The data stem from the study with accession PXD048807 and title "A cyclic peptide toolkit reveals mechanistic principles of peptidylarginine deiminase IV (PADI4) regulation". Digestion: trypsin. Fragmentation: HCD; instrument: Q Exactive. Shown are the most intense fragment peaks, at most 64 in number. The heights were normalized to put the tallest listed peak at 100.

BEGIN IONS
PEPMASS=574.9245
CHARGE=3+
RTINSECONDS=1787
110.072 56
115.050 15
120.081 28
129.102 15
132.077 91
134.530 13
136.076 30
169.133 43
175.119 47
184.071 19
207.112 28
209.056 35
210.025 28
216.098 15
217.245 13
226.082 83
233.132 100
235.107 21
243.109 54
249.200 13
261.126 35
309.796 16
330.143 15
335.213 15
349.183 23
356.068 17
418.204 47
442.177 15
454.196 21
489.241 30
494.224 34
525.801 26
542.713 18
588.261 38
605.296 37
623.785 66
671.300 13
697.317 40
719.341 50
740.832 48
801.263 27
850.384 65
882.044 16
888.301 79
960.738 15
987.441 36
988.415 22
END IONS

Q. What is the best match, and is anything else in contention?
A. {"NQSFASTHMNQQSSR": "99%"}

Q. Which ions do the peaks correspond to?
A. imm H at 110.07, imm F at 120.08, y1 at 175.12, int. SF-CO at 207.11, int. QS at 216.10, b2-NH3 at 226.08, int. SF at 235.11, b2 at 243.11, b3 at 330.14, y3 at 349.18, y8++ at 494.22, y10++ at 588.26, y5 at 605.30, y11++ at 623.79, y12++ at 697.32, y6 at 719.34, y13++ at 740.83, y7 at 850.38, y8 at 987.44

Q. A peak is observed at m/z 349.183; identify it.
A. m/z 349.183 is y3: the last 3 residues (SSR), charge 1+.